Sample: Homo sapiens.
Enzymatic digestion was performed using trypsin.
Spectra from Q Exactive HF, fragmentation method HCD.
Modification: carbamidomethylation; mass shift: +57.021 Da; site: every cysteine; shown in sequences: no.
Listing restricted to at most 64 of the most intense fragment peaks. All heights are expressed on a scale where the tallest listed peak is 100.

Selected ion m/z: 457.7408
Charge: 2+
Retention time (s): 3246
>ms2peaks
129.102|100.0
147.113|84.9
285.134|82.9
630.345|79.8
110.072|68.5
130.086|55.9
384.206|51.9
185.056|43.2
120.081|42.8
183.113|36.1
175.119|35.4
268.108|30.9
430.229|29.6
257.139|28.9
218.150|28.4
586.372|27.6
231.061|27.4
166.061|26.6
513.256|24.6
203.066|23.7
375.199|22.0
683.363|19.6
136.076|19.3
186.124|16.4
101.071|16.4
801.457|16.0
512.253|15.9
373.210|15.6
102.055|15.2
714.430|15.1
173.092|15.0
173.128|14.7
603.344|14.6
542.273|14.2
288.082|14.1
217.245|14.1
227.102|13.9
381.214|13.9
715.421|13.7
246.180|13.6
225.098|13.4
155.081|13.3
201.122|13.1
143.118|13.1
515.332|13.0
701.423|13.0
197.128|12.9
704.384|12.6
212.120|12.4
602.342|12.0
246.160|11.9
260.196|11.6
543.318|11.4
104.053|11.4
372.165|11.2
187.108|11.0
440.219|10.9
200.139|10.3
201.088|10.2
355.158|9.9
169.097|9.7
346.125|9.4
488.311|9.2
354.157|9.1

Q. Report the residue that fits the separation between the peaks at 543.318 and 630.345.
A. The gap comes to 87.027. The residue that fits is serine (S), residue mass 87.032.

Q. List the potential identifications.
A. FHSLGPEK [high]

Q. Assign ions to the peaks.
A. {"102.055": "imm(E)", "110.072": "imm(H)", "120.081": "imm(F)", "129.102": "y(1)-H2O", "130.086": "y(1)-NH3", "147.113": "y(1)", "155.081": "internal GP", "173.128": "internal SL-CO", "183.113": "internal SL-H2O", "201.122": "internal SL", "225.098": "internal HS", "227.102": "internal PE", "257.139": "a(2)", "285.134": "b(2)", "354.157": "b(3)-H2O", "372.165": "b(3)", "373.210": "y(3)", "375.199": "y(7)-H2O++", "384.206": "y(7)++", "430.229": "y(4)", "542.273": "b(5)", "543.318": "y(5)", "630.345": "y(6)"}

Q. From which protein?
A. Synapsin-3 (SYN3, O14994), residues 215 to 222.

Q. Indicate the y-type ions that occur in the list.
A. y1, y3, y4, y5, y6 and y7.

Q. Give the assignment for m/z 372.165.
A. That's b(3) at m/z 372.165, in other words the first 3 residues (FHS), charge 1+.